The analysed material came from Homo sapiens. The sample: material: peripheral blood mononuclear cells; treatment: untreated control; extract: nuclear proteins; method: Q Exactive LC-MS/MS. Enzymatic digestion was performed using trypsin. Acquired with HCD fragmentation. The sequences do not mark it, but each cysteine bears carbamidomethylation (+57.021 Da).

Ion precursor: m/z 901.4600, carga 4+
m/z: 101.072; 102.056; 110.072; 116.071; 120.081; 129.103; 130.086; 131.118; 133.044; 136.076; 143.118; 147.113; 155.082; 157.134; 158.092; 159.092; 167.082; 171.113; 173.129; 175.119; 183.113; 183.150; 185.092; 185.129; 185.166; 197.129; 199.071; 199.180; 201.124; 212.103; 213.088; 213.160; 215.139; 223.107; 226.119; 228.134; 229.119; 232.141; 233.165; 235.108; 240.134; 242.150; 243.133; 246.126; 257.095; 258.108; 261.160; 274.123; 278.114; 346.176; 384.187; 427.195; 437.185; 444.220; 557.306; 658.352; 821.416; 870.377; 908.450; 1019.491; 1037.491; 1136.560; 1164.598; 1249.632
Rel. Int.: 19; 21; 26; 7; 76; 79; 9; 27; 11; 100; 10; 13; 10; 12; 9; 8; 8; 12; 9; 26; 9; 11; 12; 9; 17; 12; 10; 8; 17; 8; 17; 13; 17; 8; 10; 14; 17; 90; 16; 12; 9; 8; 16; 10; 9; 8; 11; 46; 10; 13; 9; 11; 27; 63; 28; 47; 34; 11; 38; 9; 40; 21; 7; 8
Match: LCYVGYNIEQEQKLALETTVLVESYTLPDGR via the M+1 peak - 90%
Modified residues: only the fixed ones | Chemical formula: C160H253N39O53S | Theoretical neutral mass: 3600.8022 Da | Explained intensity: 66% | Bond coverage: 12 of 30 | From protein: Actin-related protein 2 (ACTR2, P61160) | Residues: 220-250 | Taxon: Homo sapiens
Peak identities: y1 = 175.119, y2 = 232.141, y4 = 444.220, y5 = 557.306, y6 = 658.352, y7 = 821.416, y8 = 908.450, y9 = 1037.491, y10 = 1136.560, b2 = 274.123, b3 = 437.185, b7 = 870.377, y1-NH3 = 158.092, y4-NH3 = 427.195, a2 = 246.126, LA-CO internal = 157.134, TV-CO internal = 173.129, TV-H2O internal = 183.113, PD-CO internal = 185.092, LA internal = 185.129, VL-CO internal = 185.166, TL-H2O internal = 197.129, TV internal = 201.124, PD internal = 213.088, VL internal = 213.160, TL internal = 215.139, NI internal = 228.134, VE internal = 229.119, IE internal = 243.133, EQ internal = 258.108, YN internal = 278.114, imm Q = 101.072, imm E = 102.056, imm C(cam) = 133.044, imm Y = 136.076